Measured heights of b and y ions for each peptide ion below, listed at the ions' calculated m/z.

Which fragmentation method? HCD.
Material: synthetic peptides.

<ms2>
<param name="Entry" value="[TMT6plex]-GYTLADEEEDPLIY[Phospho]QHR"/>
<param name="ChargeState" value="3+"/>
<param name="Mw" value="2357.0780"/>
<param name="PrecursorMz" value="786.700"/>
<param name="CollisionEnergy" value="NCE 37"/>
<m_z>175.119 287.192 312.178 398.679 440.236 450.255 455.221 503.747 551.303 664.387 683.266 735.424 796.350 850.451 909.434 979.493 1006.487 1108.536 1121.514 1352.605</m_z>
<rel_int>640 160 190 130 190 220 120 630 700 900 870 540 880 990 360 370 1000 200 150 260</rel_int>
<annotation>"y(1)" "b(1)" "y(2)" "y(5)++" "y(3)" "b(2)" "y(6)++" "y(7)++" "b(3)" "b(4)" "y(4)" "b(5)" "y(5)" "b(6)" "y(6)" "b(7)" "y(7)" "b(8)" "y(8)" "b(10)"</annotation>
</ms2>

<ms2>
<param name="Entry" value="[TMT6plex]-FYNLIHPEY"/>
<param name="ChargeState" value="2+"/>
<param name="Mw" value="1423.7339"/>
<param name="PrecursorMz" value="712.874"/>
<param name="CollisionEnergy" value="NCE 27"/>
<m_z>311.124 377.239 408.177 509.290 540.302 545.235 557.816 622.337 654.345 767.429 880.513 1017.572</m_z>
<rel_int>40 20 1000 370 20 160 40 300 80 320 810 790</rel_int>
<annotation>"y(2)" "b(1)" "y(3)" "b(6)++" "b(2)" "y(4)" "b(7)++" "b(8)++" "b(3)" "b(4)" "b(5)" "b(6)"</annotation>
</ms2>

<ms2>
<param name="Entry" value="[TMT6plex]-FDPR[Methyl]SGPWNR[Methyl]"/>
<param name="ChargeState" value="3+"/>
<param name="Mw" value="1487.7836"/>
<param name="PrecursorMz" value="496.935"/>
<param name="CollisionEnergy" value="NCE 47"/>
<m_z>189.135 293.658 303.178 377.239 450.744 489.257 492.266 499.270 586.310 643.331 730.363</m_z>
<rel_int>380 20 50 380 20 50 1000 240 70 110 220</rel_int>
<annotation>"y(1)" "y(4)++" "y(2)" "b(1)" "y(7)++" "y(3)" "b(2)" "y(8)++" "y(4)" "y(5)" "y(6)"</annotation>
</ms2>

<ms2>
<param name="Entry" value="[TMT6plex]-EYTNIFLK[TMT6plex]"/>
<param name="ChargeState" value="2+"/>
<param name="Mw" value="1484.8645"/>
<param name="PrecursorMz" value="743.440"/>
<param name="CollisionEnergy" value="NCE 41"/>
<m_z>359.213 376.276 489.360 522.276 623.324 636.428 737.367 749.512 850.451 863.555 964.603 997.519 1110.603 1127.666</m_z>
<rel_int>850 690 410 390 320 540 1000 160 490 130 100 310 80 100</rel_int>
<annotation>"b(1)" "y(1)" "y(2)" "b(2)" "b(3)" "y(3)" "b(4)" "y(4)" "b(5)" "y(5)" "y(6)" "b(6)" "b(7)" "y(7)"</annotation>
</ms2>

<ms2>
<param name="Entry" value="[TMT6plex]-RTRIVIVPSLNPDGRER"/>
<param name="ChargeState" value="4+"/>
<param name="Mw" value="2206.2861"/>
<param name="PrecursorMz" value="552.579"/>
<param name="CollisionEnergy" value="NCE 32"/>
<m_z>175.119 259.146 304.162 322.214 356.580 365.186 388.931 417.941 422.207 428.290 478.749 484.832 493.650 517.284 534.366 570.791 626.409 676.868 678.399 682.951 729.364 739.972 782.944 846.012</m_z>
<rel_int>164 1000 15 45 15 179 30 30 45 15 15 30 45 30 119 90 224 15 104 134 30 149 30 284</rel_int>
<annotation>"y(1)" "y(4)++" "y(2)" "b(3)++" "b(7)+++" "y(6)++" "b(8)+++" "b(9)+++" "y(7)++" "b(5)++" "y(8)++" "b(6)++" "b(11)+++" "y(4)" "b(7)++" "y(10)++" "b(9)++" "y(12)++" "b(16)+++" "b(10)++" "y(6)" "b(11)++" "y(14)++" "b(13)++"</annotation>
</ms2>

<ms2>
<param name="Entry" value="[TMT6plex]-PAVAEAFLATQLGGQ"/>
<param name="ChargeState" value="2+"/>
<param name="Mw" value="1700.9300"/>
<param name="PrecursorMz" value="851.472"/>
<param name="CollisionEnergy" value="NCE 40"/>
<m_z>147.076 204.098 261.119 374.203 398.260 497.328 568.366 697.408 768.445 915.514 1028.598 1099.635 1200.683</m_z>
<rel_int>200 120 80 70 190 290 230 540 1000 800 180 60 10</rel_int>
<annotation>"y(1)" "y(2)" "y(3)" "y(4)" "b(2)" "b(3)" "b(4)" "b(5)" "b(6)" "b(7)" "b(8)" "b(9)" "b(10)"</annotation>
</ms2>

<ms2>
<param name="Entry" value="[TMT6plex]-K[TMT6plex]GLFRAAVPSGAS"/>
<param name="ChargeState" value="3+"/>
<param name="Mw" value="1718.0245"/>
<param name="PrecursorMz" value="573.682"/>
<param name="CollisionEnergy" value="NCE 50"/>
<m_z>106.050 177.087 234.108 294.218 321.140 322.728 379.270 418.193 452.805 530.855 566.374 587.428 601.892 644.450 651.427 757.534 904.602 1131.740 1202.777</m_z>
<rel_int>1000 372 23 93 23 186 721 93 558 651 395 163 628 93 186 93 93 47 23</rel_int>
<annotation>"y(1)" "y(2)" "y(3)" "b(1)++" "y(4)" "b(2)++" "b(3)++" "y(5)" "b(4)++" "b(5)++" "b(6)++" "b(1)" "b(7)++" "b(2)" "b(8)++" "b(3)" "b(4)" "b(6)" "b(7)"</annotation>
</ms2>

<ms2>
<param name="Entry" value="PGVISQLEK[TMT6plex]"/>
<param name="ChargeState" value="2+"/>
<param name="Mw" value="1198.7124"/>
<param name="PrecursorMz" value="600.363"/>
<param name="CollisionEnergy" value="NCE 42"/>
<m_z>155.081 254.150 367.234 376.276 454.266 505.318 582.325 618.402 746.461 833.493 946.577 1102.667</m_z>
<rel_int>1000 770 50 410 20 340 10 270 80 300 90 10</rel_int>
<annotation>"b(2)" "b(3)" "b(4)" "y(1)" "b(5)" "y(2)" "b(6)" "y(3)" "y(4)" "y(5)" "y(6)" "y(8)"</annotation>
</ms2>